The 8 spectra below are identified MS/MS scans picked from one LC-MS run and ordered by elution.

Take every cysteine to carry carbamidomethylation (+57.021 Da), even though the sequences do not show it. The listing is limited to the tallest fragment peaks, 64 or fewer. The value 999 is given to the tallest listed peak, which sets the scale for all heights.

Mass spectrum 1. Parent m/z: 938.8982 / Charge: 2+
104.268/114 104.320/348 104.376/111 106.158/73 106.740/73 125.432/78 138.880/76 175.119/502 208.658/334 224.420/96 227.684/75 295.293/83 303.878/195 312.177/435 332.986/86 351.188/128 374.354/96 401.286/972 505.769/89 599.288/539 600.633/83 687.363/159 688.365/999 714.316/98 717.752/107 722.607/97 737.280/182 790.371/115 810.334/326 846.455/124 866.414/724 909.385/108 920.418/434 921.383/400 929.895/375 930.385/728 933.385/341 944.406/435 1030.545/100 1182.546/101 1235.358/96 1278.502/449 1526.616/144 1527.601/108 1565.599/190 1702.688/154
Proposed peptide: GHRGHGSEDTEDSAEHR, 90%
Cleavages seen: 6 of 16
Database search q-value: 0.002
Source protein: Sarcoplasmic reticulum histidine-rich calcium-binding protein (HRC, P23327)
Location: 133-149
Precursor neutral mass: 1875.782 Da
Matched peaks:
y1: 175.119
y2: 312.177
b3: 351.188
y5: 599.288
y6: 714.316
precursor-H2O^2: 929.895
precursor-NH3^2: 930.385
b9: 933.385
y8: 944.406
b12: 1278.502
y14: 1526.616
b16: 1702.688

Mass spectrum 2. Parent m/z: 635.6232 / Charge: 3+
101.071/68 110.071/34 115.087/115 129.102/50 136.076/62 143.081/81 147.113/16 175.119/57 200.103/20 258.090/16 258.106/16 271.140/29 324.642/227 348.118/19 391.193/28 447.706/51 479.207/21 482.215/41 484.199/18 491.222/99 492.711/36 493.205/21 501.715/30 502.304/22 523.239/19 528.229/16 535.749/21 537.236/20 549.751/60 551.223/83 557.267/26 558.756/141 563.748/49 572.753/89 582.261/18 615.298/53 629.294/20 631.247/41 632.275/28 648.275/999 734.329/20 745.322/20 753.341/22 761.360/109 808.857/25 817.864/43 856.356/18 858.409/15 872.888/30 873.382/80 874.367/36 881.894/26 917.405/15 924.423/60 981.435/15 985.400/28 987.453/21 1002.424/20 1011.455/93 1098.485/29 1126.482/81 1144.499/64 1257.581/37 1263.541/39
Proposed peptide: AAQENKHDSYIPCSER, 99%
Cleavages seen: 13 of 15
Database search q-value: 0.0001
Source protein: ARF GTPase-activating protein GIT2 (GIT2, Q14161)
Location: 660-675
Precursor neutral mass: 1903.848 Da
Matched peaks:
imm. Q: 101.071
imm. H: 110.071
a2: 115.087
imm. Y: 136.076
b2: 143.081
y1: 175.119
internal AQ: 200.103
internal PC: 258.090
internal QE: 258.106
b3: 271.140
y5^2: 324.642
y3: 391.193
b8^2: 447.706
b9-H2O^2: 482.215
b9^2: 491.222
y4: 551.223
y9^2: 563.748
b10^2: 572.753
b11^2: 629.294
y5-NH3: 631.247
y10^2: 632.275
y5: 648.275
y12^2: 753.341
y6: 761.360
y13-H2O^2: 808.857
y13^2: 817.864
y14-H2O^2: 872.888
y14-NH3^2: 873.382
y14^2: 881.894
y15^2: 917.405
y7: 924.423
b9: 981.435
y8: 1011.455
y9: 1126.482
b10: 1144.499
b11: 1257.581
y10: 1263.541

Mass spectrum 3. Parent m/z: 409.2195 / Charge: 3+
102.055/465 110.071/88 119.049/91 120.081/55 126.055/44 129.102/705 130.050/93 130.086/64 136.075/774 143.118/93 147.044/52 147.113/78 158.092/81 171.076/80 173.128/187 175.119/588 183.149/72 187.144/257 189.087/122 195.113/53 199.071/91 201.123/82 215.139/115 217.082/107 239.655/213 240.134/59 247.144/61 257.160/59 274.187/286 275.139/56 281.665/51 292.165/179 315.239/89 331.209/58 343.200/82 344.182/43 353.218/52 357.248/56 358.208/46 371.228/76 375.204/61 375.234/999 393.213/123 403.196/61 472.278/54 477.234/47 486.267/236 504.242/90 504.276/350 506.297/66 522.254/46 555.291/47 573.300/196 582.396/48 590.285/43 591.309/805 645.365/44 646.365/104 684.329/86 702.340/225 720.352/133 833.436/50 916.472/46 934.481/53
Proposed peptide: YKTIESETVR, 99%
Cleavages seen: 8 of 9
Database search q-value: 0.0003
Source protein: Mitochondrial import inner membrane translocase subunit TIM44 (TIMM44, O43615)
Location: 104-113
Precursor neutral mass: 1224.637 Da
Matched peaks:
imm. E: 102.055
imm. Y: 136.075
y1-NH3: 158.092
internal TV-CO: 173.128
y1: 175.119
internal TI-CO: 187.144
internal ES-CO: 189.087
internal ES-H2O: 199.071
internal TV: 201.123
internal TI: 215.139
internal ES: 217.082
y2-NH3: 257.160
y2: 274.187
b2-NH3: 275.139
b2: 292.165
internal TIE: 344.182
y3-NH3: 358.208
b3-H2O: 375.204
y3: 375.234
b3: 393.213
internal KTIE: 472.278
y4-H2O: 486.267
y4: 504.276
b4: 506.297
y5-H2O: 573.300
y5: 591.309
y6-H2O: 702.340
y6: 720.352
y7: 833.436
y8-H2O: 916.472
y8: 934.481

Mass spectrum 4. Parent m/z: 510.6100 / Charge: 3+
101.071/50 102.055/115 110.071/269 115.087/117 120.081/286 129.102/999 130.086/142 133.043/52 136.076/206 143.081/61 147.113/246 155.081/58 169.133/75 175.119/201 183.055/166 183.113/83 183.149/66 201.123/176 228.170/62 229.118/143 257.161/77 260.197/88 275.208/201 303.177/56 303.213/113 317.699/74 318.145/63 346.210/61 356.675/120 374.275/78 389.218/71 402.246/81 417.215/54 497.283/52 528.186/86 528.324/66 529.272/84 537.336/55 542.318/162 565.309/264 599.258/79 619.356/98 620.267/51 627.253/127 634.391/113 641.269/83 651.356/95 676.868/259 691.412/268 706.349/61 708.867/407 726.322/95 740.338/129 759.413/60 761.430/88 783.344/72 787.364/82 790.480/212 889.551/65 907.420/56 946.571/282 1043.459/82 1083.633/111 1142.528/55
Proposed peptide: IDAM(+15.99)HGVVGPYVKK, 99%
Cleavages seen: 12 of 13
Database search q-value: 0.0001
Source protein: Phosphoglucomutase-1 (PGM1, P36871)
Location: 222-235
Precursor neutral mass: 1528.808 Da
Matched peaks:
imm. H: 110.071
y1-H2O: 129.102
y1-NH3: 130.086
imm. Y: 136.076
y1: 147.113
internal GP: 155.081
a2: 201.123
internal VK: 228.170
b2: 229.118
y2: 275.208
y5^2: 317.699
internal GPY: 318.145
y6^2: 346.210
y3: 374.275
internal VGPY: 417.215
y4: 537.336
y10^2: 542.318
y12-CH4SO^2: 619.356
y5: 634.391
b6: 641.269
y12^2: 651.356
y13-CH4SO^2: 676.868
y6: 691.412
y13^2: 708.867
b7: 740.338
y7: 790.480
y8: 889.551
y9: 946.571
y10: 1083.633

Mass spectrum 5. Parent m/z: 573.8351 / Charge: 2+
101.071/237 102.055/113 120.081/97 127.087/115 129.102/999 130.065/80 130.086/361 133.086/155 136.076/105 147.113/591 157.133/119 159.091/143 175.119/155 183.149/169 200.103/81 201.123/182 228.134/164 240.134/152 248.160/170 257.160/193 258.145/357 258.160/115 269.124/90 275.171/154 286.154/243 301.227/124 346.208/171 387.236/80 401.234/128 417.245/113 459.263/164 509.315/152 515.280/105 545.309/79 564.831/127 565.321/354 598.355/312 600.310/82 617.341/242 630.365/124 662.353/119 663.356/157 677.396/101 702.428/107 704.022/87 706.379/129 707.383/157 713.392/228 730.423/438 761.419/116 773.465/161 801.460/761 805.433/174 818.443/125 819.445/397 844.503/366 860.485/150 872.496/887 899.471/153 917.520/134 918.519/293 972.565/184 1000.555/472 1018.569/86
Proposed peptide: ERAIFLAAQK, 99%
Cleavages seen: 7 of 9
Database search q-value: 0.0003
Source protein: Large ribosomal subunit protein uL11m (MRPL11, Q9Y3B7)
Location: 170-179
Precursor neutral mass: 1145.656 Da
Matched peaks:
imm. Q: 101.071
a1: 102.055
imm. F: 120.081
y1-H2O: 129.102
y1-NH3: 130.086
y1: 147.113
internal AQ: 200.103
y2-H2O: 257.160
y2-NH3: 258.145
b2-NH3: 269.124
y2: 275.171
y3: 346.208
b7^2: 401.234
y4: 417.245
y9^2: 509.315
precursor-H2O^2: 564.831
precursor-NH3^2: 565.321
b5-NH3: 600.310
b5: 617.341
y6: 677.396
a6: 702.428
b6-NH3: 713.392
b6: 730.423
a7: 773.465
b7: 801.460
a8: 844.503
b8: 872.496
a9: 972.565
b9: 1000.555

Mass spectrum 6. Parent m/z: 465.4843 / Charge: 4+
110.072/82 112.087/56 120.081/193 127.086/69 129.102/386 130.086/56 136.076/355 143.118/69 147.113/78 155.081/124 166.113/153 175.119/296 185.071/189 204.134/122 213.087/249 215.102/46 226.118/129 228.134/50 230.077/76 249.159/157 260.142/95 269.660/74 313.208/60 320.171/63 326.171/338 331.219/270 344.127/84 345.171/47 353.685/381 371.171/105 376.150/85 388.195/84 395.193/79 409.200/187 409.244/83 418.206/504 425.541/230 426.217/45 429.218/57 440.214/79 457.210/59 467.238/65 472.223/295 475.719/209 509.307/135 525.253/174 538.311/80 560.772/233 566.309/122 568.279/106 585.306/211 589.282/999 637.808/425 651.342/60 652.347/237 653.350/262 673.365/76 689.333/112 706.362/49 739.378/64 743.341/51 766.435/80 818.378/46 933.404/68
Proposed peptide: KMPDLPGAVDEPYDRR, 99%
Cleavages seen: 11 of 15
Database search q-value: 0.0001
Source protein: Kynurenine--oxoglutarate transaminase 1 (KYAT1, Q16773)
Location: 350-365
Precursor neutral mass: 1857.908 Da
Matched peaks:
imm. R-NH3: 112.087
internal PG-CO: 127.086
imm. Y: 136.076
internal PG: 155.081
y2^2: 166.113
y1: 175.119
internal PD: 213.087
internal VD: 215.102
internal PGA: 226.118
internal GAV: 228.134
b2: 260.142
y2-H2O: 313.208
internal PDL: 326.171
y2: 331.219
internal MPD: 344.127
y5-NH3^2: 345.171
y5^2: 353.685
internal PYD: 376.150
y6-H2O^2: 409.200
y6^2: 418.206
y11^3: 425.541
y3-NH3: 429.218
internal PGAVD: 440.214
internal MPDL: 457.210
b4: 472.223
y7^2: 475.719
y8^2: 525.253
y9^2: 560.772
b5-NH3: 568.279
b5: 585.306
y10^2: 589.282
y11^2: 637.808
y5-NH3: 689.333
y5: 706.362
b7: 739.378
y6-NH3: 818.378
y7-NH3: 933.404

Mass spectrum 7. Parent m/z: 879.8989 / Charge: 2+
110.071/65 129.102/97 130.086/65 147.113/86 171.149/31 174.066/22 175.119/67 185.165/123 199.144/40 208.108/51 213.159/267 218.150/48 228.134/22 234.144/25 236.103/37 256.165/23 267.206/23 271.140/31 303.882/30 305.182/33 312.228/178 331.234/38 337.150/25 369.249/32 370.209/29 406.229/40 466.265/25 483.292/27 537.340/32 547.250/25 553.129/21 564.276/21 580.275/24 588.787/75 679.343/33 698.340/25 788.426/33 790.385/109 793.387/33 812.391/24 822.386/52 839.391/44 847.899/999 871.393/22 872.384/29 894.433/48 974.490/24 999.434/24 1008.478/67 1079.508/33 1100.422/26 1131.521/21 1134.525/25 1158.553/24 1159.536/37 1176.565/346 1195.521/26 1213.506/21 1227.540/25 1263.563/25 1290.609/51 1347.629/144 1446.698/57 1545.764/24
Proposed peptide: DM(+15.99)IREVCGFAPYER, 90%
Cleavages seen: 5 of 13
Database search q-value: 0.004
Source protein: Large ribosomal subunit protein eL36 (RPL36, Q9Y3U8)
Location: 42-55
Precursor neutral mass: 1757.783 Da
Matched peaks:
y1: 175.119
y4-NH3: 547.250
y4: 564.276
y13-CH4SO^2: 790.385
y13^2: 822.386
precursor-CH4SO^2: 847.899
precursor-NH3^2: 871.393
y8: 999.434
b10-CH4SO: 1131.521
b10: 1195.521
y10: 1227.540
Probable co-eluting peptide: VIVVGNPANTNCLTASK/2 at m/z 879.46, with y1 147.113, b2 213.159, y2 234.144, y3 305.182, b3 312.228, y4 406.229, y6 679.343, y7 793.387, y8 894.433, y9 1008.478, y10 1079.508, y11 1176.565, y12 1290.609, y13 1347.629, y14 1446.698, y15 1545.764

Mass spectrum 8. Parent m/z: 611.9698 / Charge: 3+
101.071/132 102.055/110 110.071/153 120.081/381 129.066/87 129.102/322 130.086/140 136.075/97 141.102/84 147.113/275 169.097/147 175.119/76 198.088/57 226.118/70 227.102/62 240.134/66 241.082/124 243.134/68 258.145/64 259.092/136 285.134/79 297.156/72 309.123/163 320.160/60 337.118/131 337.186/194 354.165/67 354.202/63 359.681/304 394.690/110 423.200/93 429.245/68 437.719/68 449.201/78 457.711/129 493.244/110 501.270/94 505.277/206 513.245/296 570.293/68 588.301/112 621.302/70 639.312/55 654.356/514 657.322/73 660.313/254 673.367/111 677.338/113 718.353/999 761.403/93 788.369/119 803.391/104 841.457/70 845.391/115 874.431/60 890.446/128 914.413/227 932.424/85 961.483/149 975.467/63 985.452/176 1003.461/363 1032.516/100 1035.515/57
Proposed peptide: HFLDFQGSAIPQAM(+15.99)QK, 99%
Cleavages seen: 11 of 15
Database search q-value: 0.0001
Source protein: Prostaglandin reductase 3 (PTGR3, Q8N4Q0)
Location: 20-35
Precursor neutral mass: 1832.888 Da
Matched peaks:
imm. Q: 101.071
imm. H: 110.071
imm. F: 120.081
y1-H2O: 129.102
y1-NH3: 130.086
y1: 147.113
internal PQ: 226.118
y2-NH3: 258.145
b2: 285.134
internal PQA: 297.156
y6^2: 359.681
b6^2: 394.690
b7^2: 423.200
y4-CH4SO: 429.245
b8-H2O^2: 457.711
y4: 493.244
b4: 513.245
y5: 621.302
y6-CH4SO: 654.356
b5: 660.313
y6: 718.353
b6: 788.369
b7: 845.391
b8-H2O: 914.413
b8: 932.424
a9: 975.467
b9-H2O: 985.452
b9: 1003.461

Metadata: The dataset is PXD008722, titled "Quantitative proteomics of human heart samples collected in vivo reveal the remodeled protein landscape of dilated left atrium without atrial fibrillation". organism=Homo sapiens. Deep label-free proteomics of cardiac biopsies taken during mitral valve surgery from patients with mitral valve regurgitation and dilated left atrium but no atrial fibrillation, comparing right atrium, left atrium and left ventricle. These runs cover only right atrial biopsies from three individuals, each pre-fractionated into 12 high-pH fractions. Tissue homogenized, TCA precipitated, reduced/alkylated, Lys-C/trypsin in-solution digest, C18 SepPak desalting, high-pH reversed-phase prefractionation into 12 fractions; nano-LC C18 1 h gradient, Q Exactive HF, positive ESI, data-dependent Top12 HCD. The sample: material: right atrium biopsy; clinical group: mitral valve regurgitation; fraction: 4. Peptides were generated by digestion with trypsin. Fragmentation mode: HCD.